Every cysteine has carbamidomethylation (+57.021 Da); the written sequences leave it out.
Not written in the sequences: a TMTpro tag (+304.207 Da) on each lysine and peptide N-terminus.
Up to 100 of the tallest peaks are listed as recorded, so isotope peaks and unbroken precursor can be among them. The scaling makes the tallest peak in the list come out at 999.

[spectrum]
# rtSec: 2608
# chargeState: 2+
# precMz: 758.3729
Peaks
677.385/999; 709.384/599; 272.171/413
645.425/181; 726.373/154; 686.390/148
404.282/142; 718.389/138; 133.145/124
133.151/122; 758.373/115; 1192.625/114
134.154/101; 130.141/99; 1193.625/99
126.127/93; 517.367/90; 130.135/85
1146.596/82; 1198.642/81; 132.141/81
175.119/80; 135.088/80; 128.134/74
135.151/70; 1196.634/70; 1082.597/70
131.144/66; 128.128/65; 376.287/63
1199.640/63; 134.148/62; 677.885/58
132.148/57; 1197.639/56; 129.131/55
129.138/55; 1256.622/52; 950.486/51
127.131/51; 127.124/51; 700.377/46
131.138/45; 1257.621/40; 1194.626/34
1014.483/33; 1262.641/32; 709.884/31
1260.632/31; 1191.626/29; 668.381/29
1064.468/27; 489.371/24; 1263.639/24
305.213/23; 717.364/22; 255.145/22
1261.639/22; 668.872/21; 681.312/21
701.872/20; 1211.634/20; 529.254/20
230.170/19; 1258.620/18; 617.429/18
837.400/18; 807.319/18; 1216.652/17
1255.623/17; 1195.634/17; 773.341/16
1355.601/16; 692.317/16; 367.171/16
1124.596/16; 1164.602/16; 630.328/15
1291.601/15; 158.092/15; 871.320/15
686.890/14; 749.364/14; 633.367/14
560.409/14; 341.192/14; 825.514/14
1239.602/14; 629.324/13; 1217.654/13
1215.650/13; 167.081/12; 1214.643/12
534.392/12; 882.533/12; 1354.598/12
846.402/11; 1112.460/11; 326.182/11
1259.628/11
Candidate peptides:
#1 VIQPM[Oxidation]GMS[Phospho]PR, good
Chemical formula: C55[13C]7H108N15[15N]2O20PS2; Monoisotopic mass: 1514.7311 Da; Precursor mass error: +0.1 ppm; Matched intensity: 55%; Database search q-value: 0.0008; From protein: Chaperone Ric-8A (RIC8A, Q9NPQ8); Protein positions: 495-504; Protein's organism: Homo sapiens; Precursor neutral mass: 1514.731 Da; Residues whose order the peaks leave open: P4-S8
Fragment annotation: 126.127 = tag reporter | 127.124 = tag reporter | 127.131 = tag reporter | 128.128 = tag reporter | 128.134 = tag reporter | 129.131 = tag reporter | 129.138 = tag reporter | 130.135 = tag reporter | 130.141 = tag reporter | 131.138 = tag reporter | 131.144 = tag reporter | 132.141 = tag reporter | 132.148 = tag reporter | 133.145 = tag reporter | 133.151 = tag reporter | 134.148 = tag reporter | 134.154 = tag reporter | 135.151 = tag reporter | 158.092 = y1-17 | 175.119 = y1 | 255.145 = y2-17 | 272.171 = y2 | 305.213 = intact tag | 341.192 = y3-98 | 376.287 = a1 | 404.282 = b1 | 489.371 = a2 | 517.367 = b2 | 529.254 = y5-98 | 617.429 = a3 | 645.425 = b3 | 709.384 = precursor-98^2+ | 709.884 = precursor-98^2+ 13C | 726.373 = precursor-64^2+ | 749.364 = precursor-18^2+ | 758.373 = precursor^2+ | 773.341 = y7-98 | 807.319 = y7-64 | 825.514 = b5-64 | 871.320 = y7 | 882.533 = b6-64 | 1014.483 = y9-98 | 1112.460 = y9 | 1146.596 = b8-98

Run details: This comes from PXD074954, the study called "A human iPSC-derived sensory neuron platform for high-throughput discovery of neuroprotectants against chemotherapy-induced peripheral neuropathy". Taxonomy: Homo sapiens. Sample details: run type: fraction series; extract: Fe-NTA phosphopeptide enrichment; fraction: 5. Cleaved with trypsin. Note that the data were acquired on Orbitrap Ascend with HCD fragmentation.